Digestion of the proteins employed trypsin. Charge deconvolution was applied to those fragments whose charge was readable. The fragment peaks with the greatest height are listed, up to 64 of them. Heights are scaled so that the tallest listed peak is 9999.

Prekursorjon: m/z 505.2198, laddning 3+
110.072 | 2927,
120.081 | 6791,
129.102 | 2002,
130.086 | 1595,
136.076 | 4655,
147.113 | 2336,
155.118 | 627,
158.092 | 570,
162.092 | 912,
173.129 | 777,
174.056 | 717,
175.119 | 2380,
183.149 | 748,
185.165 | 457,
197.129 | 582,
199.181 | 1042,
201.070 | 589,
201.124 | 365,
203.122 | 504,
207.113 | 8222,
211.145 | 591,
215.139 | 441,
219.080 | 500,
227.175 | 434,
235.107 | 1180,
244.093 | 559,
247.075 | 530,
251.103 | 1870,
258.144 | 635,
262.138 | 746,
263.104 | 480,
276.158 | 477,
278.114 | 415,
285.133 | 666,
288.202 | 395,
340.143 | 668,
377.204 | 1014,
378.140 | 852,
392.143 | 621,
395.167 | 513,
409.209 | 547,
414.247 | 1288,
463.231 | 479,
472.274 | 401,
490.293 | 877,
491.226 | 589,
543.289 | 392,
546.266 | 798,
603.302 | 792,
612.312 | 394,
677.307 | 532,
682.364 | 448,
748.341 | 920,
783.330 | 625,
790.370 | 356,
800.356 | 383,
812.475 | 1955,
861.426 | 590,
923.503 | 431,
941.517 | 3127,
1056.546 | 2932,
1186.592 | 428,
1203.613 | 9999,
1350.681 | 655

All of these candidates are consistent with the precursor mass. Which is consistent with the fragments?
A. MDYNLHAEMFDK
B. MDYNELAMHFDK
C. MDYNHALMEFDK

B fits best. Matched b and y ions: 4 for A, 8 for B and 4 for C.

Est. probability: 99%
Marked peaks: 147.113: y1 | 262.138: y2 | 409.209: y3 | 546.266: y4 | 677.307: y5 | 748.341: y6 | 861.426: y7 | 247.075: b2 | 129.102: y1-H2O | 130.086: y1-NH3 | 219.080: a2 | 340.143: int AMH | 110.072: imm. H | 120.081: imm. F | 136.076: imm. Y